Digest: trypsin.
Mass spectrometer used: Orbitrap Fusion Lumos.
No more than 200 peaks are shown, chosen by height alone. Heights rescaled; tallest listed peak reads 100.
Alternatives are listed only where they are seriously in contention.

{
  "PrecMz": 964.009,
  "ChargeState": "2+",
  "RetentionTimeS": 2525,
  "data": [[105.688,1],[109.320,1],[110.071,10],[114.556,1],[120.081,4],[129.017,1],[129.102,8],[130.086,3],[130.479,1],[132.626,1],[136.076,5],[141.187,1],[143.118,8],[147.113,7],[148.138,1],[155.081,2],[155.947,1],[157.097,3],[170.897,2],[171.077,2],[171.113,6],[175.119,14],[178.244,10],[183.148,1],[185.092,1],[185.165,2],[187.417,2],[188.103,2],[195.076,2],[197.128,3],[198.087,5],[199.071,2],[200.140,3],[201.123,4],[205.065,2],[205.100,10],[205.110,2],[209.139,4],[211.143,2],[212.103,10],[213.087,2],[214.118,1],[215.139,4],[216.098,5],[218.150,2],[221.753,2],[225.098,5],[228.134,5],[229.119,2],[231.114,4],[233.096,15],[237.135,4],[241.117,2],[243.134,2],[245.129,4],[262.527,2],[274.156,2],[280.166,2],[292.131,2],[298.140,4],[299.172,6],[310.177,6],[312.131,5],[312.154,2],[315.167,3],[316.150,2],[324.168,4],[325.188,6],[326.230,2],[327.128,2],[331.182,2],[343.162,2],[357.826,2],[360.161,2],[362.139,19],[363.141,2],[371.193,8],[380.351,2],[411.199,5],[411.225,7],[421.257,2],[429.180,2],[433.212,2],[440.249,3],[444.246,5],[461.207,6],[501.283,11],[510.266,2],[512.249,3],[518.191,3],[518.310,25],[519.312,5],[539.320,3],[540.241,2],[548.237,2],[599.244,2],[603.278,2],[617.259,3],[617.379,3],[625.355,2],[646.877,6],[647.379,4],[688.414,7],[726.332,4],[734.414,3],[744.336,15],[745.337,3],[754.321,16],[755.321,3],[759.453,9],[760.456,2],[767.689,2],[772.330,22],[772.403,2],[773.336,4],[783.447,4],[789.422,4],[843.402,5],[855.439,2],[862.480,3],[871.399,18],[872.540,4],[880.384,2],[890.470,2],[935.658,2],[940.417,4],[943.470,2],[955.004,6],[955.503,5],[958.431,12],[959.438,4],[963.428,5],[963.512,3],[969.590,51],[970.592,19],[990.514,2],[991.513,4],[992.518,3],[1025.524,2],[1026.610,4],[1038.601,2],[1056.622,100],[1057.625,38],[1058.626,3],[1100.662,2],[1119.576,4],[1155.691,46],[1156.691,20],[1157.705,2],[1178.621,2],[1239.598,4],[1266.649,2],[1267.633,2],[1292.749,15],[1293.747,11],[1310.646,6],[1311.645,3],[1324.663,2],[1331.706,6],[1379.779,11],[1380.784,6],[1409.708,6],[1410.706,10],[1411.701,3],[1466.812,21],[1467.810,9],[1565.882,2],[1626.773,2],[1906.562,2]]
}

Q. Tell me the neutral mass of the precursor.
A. Take the m/z, subtract 1.00728, multiply what remains by 2, and you get 1926.003 Da.

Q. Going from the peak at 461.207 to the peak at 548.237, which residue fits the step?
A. The distance between the peaks is 87.030, which fits the residue mass of serine (S), 87.032.

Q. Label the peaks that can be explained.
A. 110.071 = imm H | 120.081 = imm F | 157.097 = int(SP-CO) | 175.119 = y1 | 183.148 = int(PI-CO) | 185.092 = int(SP) | 197.128 = int(VP) | 201.123 = int(EV-CO) | 205.100 = a2 | 209.139 = int(HV-CO) | 211.143 = int(PI) | 225.098 = int(SH) | 229.119 = int(EV) | 233.096 = b2 | 237.135 = int(HV) | 245.129 = int(PF) | 298.140 = int(EVS-H2O) | 312.131 = int(SSH) | 316.150 = int(EVS) | 324.168 = int(SHV) | 360.161 = int(MEV) | 362.139 = b3 | 363.141 = b3 M+1 | 411.199 = int(VSSH) | 421.257 = y3 | 433.212 = a4 | 461.207 = b4 | 501.283 = y4-NH3 | 518.310 = y4 | 519.312 = y4 M+1 | 548.237 = b5 | 617.259 = b6-H2O | 617.379 = y5 | 646.877 = y12^2+ | 647.379 = y12^2+ M+1 | 688.414 = y6 | 744.336 = a7 | 745.337 = a7 M+1 | 754.321 = b7-H2O | 755.321 = b7-H2O M+1 | 759.453 = y7 | 760.456 = y7 M+1 | 772.330 = b7 | 773.336 = b7 M+1 | 783.447 = y15^2+ | 843.402 = a8 | 871.399 = b8 | 872.540 = y8 | 940.417 = b9-H2O | 955.004 = p-H2O^2+ | 955.503 = p-H2O^2+ M+1 | 958.431 = b9 | 959.438 = b9 M+1 | 969.590 = y9 | 970.592 = y9 M+1 | 1056.622 = y10 | 1057.625 = y10 M+1 | 1058.626 = y10 M+2 | 1155.691 = y11 | 1156.691 = y11 M+1 | 1157.705 = y11 M+2 | 1239.598 = b12 | 1292.749 = y12 | 1293.747 = y12 M+1 | 1310.646 = b13 | 1311.645 = b13 M+1 | 1379.779 = y13 | 1380.784 = y13 M+1 | 1409.708 = b14 | 1410.706 = b14 M+1 | 1411.701 = b14 M+2 | 1466.812 = y14 | 1467.810 = y14 M+1 | 1565.882 = y15

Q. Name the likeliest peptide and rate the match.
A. TMEVSSHVSPIAAVPFVR (confident)
Apparently also in the isolation window: AVQSESGFQTTYTLTYK (2+), giving 147.113 = y1 | 171.113 = b2 | 299.172 = b3 | 310.177 = y2 | 411.225 = y3 | 625.355 = y5 | 990.514 = y8